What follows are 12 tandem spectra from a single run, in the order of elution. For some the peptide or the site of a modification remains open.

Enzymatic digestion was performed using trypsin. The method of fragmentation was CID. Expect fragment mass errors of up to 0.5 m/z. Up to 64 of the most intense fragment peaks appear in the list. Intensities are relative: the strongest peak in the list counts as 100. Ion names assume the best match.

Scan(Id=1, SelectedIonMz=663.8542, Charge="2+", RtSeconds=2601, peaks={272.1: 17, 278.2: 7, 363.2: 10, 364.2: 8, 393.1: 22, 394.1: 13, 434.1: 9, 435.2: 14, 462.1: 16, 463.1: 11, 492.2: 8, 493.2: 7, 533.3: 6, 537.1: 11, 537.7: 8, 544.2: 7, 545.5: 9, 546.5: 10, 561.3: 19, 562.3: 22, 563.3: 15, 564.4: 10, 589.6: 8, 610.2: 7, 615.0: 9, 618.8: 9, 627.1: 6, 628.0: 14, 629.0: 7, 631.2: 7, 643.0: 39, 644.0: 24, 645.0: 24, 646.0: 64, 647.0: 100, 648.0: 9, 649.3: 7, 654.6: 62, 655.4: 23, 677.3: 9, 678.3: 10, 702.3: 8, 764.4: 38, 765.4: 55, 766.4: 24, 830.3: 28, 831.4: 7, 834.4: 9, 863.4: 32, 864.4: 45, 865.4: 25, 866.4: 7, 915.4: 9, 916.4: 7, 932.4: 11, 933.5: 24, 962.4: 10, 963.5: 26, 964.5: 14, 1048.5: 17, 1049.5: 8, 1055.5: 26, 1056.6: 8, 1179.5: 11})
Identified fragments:
- 272.1: y2 +PR
- 702.3: y6
- 830.3: y8 +GA
- 1055.5: b11
- 654.6: p-H2O++
- 831.4: y8 iso1
- 1056.6: b11 iso1
ID: VVANLGASDIDPR
Conf.: leaning

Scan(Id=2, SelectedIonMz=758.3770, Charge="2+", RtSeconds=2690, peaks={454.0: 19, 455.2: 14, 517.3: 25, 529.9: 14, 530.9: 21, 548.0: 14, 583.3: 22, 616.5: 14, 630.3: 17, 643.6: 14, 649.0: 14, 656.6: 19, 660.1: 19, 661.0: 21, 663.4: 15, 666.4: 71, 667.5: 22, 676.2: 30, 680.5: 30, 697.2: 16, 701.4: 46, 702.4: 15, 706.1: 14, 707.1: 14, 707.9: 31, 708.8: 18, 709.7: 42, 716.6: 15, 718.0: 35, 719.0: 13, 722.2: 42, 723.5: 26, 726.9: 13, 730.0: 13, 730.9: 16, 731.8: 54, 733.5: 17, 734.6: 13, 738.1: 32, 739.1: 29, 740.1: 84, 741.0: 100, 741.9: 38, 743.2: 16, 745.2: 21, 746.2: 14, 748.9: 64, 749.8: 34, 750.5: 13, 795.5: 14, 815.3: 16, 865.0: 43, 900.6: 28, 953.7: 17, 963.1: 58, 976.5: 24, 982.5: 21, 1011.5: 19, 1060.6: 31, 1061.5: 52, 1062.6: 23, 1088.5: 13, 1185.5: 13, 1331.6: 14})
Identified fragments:
- 517.3: y5
- 630.3: y6 +L
- 701.4: y7 +A
- 1088.5: y10 +C[Carbamidomethyl]NL
- 1331.6: y12 +NE
- 666.4: y12++
- 815.3: b7
- 1185.5: b11
- 982.5: b9-NH3
ID: AINEC[Carbamidomethyl]NLALDASPK
Conf.: fairly confident
Calculated mass: 1514.7399 Da; Precursor error: -0.3 ppm; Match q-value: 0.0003; Residues whose order the peaks leave open: A1-I2, N3-E4, C5-L7, D10-A11, S12-K14

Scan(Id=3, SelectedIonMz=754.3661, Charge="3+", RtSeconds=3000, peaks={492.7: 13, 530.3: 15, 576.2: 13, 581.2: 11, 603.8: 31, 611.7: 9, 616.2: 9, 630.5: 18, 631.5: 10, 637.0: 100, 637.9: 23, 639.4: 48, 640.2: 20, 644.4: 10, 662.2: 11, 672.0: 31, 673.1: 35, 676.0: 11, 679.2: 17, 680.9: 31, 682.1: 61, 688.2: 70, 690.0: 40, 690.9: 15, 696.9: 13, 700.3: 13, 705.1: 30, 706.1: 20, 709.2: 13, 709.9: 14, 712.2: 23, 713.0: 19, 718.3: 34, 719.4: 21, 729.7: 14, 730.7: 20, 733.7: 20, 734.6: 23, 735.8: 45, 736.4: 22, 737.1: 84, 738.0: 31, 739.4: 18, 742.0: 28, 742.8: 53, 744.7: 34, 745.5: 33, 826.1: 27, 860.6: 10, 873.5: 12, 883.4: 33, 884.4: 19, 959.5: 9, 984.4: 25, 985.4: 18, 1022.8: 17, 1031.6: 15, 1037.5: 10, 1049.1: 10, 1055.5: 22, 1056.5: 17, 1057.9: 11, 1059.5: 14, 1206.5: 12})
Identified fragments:
- 576.2: y5
- 739.4: y6 +Y
- 883.4: y8 +GS
- 984.4: y9 +T
- 1055.5: y10 +A
- 1031.6: y19++
- 688.2: y19+++
- 1059.5: b11
- 530.3: b11++
- 1206.5: b12 +F
- 603.8: b12++
- 639.4: b13++ +A
- 690.0: b14++ +T
- 718.3: b15++ +G
- 680.9: b14-H2O++
- 884.4: y8 iso1
- 985.4: y9 iso1
- 1056.5: y10 iso1
ID: AGAPSPVDHNLFATGSYDQSVK
Conf.: fairly confident
Calculated mass: 2260.0760 Da; Precursor error: +0.2 ppm; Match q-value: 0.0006; Residues whose order the peaks leave open: A1-A3, P4-L11, D18-K22

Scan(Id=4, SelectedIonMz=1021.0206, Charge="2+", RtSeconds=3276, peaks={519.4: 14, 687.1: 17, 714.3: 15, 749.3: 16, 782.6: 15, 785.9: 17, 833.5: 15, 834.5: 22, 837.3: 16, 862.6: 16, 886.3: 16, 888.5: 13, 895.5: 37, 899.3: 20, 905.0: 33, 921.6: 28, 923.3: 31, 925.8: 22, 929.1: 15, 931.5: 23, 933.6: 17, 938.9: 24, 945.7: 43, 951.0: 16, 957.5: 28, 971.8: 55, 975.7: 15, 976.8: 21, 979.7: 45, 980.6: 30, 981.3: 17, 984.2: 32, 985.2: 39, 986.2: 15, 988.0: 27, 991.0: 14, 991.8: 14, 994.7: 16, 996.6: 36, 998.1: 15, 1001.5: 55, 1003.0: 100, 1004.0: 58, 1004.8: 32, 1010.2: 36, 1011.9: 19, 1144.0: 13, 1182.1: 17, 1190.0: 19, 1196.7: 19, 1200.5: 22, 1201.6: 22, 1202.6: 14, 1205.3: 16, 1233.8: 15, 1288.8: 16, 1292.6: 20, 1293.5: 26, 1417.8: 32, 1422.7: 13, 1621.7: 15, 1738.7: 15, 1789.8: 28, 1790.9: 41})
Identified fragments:
- 888.5: y8
- 1292.6: y11 +IYQ
- 1789.8: y16
- 895.5: y16++
- 749.3: b7
- 862.6: b8 +I
- 1621.7: b14
- 834.5: a8
- 1011.9: p-H2O++
ID: NHPSALEIYQNQLLESGK
Conf.: fairly confident
Calculated mass: 2040.0276 Da; Precursor error: -0.5 ppm; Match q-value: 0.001; Residues whose order the peaks leave open: N1-H2, P3-E7, Y9-Q10, N11-L14, E15-K18

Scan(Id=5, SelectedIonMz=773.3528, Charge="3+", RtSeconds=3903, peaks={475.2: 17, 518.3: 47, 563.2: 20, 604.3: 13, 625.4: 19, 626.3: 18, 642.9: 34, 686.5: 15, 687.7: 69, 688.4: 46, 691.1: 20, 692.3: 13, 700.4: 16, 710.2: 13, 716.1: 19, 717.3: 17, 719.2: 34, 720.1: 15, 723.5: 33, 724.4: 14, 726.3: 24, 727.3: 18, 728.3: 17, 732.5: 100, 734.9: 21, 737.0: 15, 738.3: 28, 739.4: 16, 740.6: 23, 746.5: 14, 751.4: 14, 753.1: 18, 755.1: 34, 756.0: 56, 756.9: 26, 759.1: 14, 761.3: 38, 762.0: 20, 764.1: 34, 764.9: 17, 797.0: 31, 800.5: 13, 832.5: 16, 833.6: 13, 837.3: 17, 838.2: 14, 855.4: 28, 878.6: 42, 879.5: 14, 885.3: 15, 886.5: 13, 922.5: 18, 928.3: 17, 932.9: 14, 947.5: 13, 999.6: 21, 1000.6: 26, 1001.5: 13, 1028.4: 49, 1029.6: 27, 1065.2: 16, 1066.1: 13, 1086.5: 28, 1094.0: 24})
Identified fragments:
- 475.2: y4
- 604.3: y5 +E
- 719.2: y6 +D
- 832.5: y7 +L
- 947.5: y8 +D
- 732.5: y13++
- 797.0: y14++ +E
- 878.6: y15++ +Y
- 563.2: b5
- 726.3: b6 +Y
- 855.4: b7 +E
- 642.9: b11++
- 686.5: b12++ +S
- 800.5: b14++ +DL
- 922.5: b16++ +DE
- 837.3: b7-H2O
- 720.1: y6 iso1
ID: FTENAYEGPQFSDLDESLQK
Conf.: fairly confident
Calculated mass: 2317.0386 Da; Precursor error: -0.9 ppm; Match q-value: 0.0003; Residues whose order the peaks leave open: F1-A5, G8-F11, S17-K20

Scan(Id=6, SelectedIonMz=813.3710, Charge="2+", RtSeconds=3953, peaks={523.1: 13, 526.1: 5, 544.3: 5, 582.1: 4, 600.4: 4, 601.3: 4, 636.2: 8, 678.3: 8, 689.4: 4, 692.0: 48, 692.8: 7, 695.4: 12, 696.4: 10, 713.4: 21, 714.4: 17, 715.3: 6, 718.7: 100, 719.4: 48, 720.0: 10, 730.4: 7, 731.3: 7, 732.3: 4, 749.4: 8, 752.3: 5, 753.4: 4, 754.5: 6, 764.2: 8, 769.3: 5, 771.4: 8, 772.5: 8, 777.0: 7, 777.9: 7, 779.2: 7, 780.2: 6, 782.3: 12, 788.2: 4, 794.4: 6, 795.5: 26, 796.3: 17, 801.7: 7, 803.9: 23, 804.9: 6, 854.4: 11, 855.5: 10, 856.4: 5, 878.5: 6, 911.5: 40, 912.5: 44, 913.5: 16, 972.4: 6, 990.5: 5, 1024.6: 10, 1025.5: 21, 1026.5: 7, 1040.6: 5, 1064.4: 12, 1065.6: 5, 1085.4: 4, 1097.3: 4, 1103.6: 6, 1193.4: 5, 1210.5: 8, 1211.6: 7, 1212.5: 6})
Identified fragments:
- 523.1: y4
- 636.2: y5 +L
- 749.4: y6 +L
- 878.5: y7 +E
- 1064.4: y8 +W
- 1193.4: y9 +E
- 990.5: b8
- 1103.6: b9 +L
- 731.3: y6-H2O
- 544.3: b5-H2O
- 730.4: b6-H2O
- 972.4: b8-H2O
- 1085.4: b9-H2O
- 1065.6: y8 iso1
ID: ETTTEWELLNDM[Oxidation]K
Conf.: fairly confident
Calculated mass: 1624.7291 Da; Precursor error: -1.0 ppm; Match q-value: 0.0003; Residues whose order the peaks leave open: E1-T4, N10-K13

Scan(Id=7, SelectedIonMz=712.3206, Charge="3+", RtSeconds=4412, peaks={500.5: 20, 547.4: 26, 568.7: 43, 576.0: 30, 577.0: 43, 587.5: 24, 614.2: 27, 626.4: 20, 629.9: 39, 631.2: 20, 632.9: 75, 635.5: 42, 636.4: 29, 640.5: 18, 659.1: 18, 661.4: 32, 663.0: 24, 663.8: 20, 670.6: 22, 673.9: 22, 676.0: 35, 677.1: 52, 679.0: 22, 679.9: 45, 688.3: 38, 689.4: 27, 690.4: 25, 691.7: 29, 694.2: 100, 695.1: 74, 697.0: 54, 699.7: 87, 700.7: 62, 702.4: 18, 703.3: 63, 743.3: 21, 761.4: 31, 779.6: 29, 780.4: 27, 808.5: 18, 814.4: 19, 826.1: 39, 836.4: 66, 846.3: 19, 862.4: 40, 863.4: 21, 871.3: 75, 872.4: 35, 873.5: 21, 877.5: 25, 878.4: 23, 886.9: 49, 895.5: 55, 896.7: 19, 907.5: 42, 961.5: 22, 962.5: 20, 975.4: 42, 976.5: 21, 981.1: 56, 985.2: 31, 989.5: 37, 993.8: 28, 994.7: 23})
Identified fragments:
- 614.2: y4
- 743.3: y5 +E
- 814.4: y6 +A
- 871.3: y7 +G
- 989.5: b7
- 568.7: b8++ +F
- 632.9: b9++ +Q
- 661.4: b10++ +G
- 697.0: b11++ +A
- 761.4: b12++ +E
- 826.1: b13++ +E
- 907.5: b14++ +Y
- 981.1: b15++ +F
- 872.4: y7 iso1
ID: DRLDYYYFQGAEEYFR
Conf.: confident
Calculated mass: 2133.9432 Da; Precursor error: -1.5 ppm; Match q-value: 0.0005; Residues whose order the peaks leave open: D1-Y7

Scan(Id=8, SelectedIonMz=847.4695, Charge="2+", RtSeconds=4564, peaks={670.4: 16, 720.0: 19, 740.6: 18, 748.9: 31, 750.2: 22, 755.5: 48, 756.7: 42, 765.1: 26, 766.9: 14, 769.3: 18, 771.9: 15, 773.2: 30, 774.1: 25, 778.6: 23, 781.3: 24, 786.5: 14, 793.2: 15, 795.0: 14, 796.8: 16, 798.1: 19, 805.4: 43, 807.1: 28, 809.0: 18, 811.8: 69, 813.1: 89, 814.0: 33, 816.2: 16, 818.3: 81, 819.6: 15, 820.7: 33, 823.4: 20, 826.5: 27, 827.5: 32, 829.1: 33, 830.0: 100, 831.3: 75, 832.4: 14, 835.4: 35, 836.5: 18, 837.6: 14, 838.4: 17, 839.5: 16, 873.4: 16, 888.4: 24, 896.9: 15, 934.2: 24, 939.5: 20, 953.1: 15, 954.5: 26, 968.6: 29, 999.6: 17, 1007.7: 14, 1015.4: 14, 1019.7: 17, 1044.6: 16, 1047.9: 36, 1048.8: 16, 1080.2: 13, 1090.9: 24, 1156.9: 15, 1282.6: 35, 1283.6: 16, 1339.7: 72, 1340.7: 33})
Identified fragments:
- 939.5: y8
- 1282.6: y11 +PFV
- 1339.7: y12 +G
- 670.4: y12++
- 720.0: y13++ +V
- 1019.7: b10
- 755.5: b8 or y14++
- 1283.6: y11 iso1
- 1340.7: y12 iso1
ID: LAAVGPFVTYGFPNLK
Conf.: fairly confident
Calculated mass: 1692.9239 Da; Precursor error: +0.3 ppm; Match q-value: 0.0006; Residues whose order the peaks leave open: L1-A3, P6-V8, T9-Y10, G11-K16

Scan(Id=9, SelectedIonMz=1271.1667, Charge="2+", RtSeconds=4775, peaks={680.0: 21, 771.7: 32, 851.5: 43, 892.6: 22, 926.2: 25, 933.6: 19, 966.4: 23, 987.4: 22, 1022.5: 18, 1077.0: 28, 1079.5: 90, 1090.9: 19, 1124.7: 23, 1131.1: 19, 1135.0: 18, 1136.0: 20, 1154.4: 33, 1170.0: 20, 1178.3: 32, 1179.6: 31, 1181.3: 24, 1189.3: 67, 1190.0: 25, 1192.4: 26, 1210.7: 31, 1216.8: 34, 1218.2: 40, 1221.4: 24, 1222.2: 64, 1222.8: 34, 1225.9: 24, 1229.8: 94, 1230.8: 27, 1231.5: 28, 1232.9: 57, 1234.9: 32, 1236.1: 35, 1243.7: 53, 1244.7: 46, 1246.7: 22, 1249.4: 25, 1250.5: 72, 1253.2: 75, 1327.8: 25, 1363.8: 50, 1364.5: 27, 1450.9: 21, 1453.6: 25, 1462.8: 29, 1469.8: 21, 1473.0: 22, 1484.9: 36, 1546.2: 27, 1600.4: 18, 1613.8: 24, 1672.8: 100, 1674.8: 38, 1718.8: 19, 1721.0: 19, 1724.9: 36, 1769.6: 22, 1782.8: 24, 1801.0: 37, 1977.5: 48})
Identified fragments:
- 851.5: y7
- 1249.4: y11
- 1672.8: y15
- 1801.0: y16 +Q
- 1236.1: y23++
- 1231.5: y11-H2O
- 966.4: y8 or b10
- 1079.5: y9 or b11
- 1363.8: y12 or b14
- 1462.8: y13 or b15
ID: AAVSGLQNQPIVNAVIDGDDIIYR
Conf.: confident
Calculated mass: 2540.3235 Da; Precursor error: -1.8 ppm; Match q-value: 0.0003; Residues whose order the peaks leave open: A2-N8, P10-N13, A14-D17, G18-R24

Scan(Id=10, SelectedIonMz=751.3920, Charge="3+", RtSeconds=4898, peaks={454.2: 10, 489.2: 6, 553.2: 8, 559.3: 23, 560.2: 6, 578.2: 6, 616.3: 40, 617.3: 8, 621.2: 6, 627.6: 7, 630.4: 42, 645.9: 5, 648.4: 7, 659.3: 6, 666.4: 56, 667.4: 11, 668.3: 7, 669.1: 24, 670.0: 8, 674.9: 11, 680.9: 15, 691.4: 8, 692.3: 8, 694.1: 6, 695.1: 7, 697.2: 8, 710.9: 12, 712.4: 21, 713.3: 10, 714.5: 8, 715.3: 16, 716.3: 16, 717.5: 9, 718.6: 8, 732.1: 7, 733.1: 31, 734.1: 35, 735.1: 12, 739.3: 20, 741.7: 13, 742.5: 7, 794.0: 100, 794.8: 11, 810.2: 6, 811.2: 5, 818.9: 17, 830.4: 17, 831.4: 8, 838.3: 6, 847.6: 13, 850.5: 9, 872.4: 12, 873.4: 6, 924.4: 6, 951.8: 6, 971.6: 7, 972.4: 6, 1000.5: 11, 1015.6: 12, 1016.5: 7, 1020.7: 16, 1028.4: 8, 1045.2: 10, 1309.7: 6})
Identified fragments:
- 559.3: y5
- 616.3: y6 +G
- 715.3: y7 +V
- 830.4: y8 +D
- 1000.5: y10 +GL
- 659.3: y12++ +WM
- 794.0: y15++ +PDG
- 850.5: y16++ +I
- 1020.7: y20++
- 553.2: b6
- 666.4: b7 +I
- 1309.7: b13
- 818.9: b16++ +LDV
- 847.6: b17++ +G
- 648.4: b7-H2O
- 560.2: y5 iso1
- 617.3: y6 iso1
- 667.4: b7 iso1
- 831.4: y8 iso1
ID: IVPATAIPDGWMGLDVGPDSIK
Conf.: confident
Calculated mass: 2251.1559 Da; Precursor error: -0.7 ppm; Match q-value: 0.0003; Residues whose order the peaks leave open: I1-V2, P3-A6, P8-G10, W11-M12, P18-K22

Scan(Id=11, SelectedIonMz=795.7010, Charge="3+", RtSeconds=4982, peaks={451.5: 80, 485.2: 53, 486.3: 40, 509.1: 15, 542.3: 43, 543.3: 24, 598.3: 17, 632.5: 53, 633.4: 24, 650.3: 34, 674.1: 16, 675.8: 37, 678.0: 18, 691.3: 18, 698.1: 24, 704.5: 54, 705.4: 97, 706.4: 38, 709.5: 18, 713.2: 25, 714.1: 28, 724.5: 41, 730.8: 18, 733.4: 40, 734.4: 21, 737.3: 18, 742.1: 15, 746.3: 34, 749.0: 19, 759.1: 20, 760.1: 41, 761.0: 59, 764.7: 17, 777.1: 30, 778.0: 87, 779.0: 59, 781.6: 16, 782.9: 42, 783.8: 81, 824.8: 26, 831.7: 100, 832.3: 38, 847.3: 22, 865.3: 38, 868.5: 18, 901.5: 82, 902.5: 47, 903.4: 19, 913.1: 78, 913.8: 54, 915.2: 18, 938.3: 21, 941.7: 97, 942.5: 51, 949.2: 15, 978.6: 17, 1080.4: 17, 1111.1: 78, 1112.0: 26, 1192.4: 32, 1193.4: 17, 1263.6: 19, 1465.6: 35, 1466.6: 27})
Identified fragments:
- 650.3: y6
- 737.3: y7 +S
- 865.3: y9 +GA
- 675.8: y14++
- 724.5: y15++ +P
- 760.1: y16++ +A
- 913.8: y18++ +C[Carbamidomethyl]F
- 949.2: y19++ +A
- 938.3: b8
- 704.5: b13++
- 761.0: b14++ +L
- 868.5: b17++ +GAS
- 1111.1: b22-H2O++
- 978.6: y10 or b19++
ID: MDELAC[Carbamidomethyl]FAPGMLALGASGYGPEK
Conf.: fairly confident
Calculated mass: 2384.0851 Da; Precursor error: -1.6 ppm; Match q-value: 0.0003; Residues whose order the peaks leave open: M1-L4, C6-F7, G10-A13, G15-A16, G18-K23

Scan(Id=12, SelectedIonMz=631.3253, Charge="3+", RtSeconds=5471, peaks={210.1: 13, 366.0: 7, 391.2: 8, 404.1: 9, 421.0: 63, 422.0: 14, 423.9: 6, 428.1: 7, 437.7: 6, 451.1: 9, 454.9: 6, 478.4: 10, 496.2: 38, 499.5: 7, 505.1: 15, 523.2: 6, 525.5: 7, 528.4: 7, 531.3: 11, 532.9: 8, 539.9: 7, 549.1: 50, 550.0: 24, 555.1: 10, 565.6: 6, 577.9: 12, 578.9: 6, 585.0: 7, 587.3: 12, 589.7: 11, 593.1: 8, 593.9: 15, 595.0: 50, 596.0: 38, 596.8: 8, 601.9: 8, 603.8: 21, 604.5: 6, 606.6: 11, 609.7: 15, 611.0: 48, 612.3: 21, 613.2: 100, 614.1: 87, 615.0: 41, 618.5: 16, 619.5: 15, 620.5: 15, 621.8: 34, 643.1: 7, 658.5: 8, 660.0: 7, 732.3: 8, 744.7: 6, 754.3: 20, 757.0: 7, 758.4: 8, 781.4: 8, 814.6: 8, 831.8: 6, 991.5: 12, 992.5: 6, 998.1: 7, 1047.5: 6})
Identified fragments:
- 505.1: y4
- 618.5: y5 +L
- 781.4: y6 +Y
- 391.2: y6++
- 991.5: y8 +PI
- 496.2: y8++
- 757.0: y12++
- 754.3: b6
- 451.1: b7++ +F
- 612.3: a5
- 992.5: y8 iso1
ID: YSEFINFPIYLWATK
Conf.: fairly confident
Calculated mass: 1890.9556 Da; Precursor error: -0.8 ppm; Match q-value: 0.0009; Residues whose order the peaks leave open: Y1-E3, F4-N6, P8-I9, W12-K15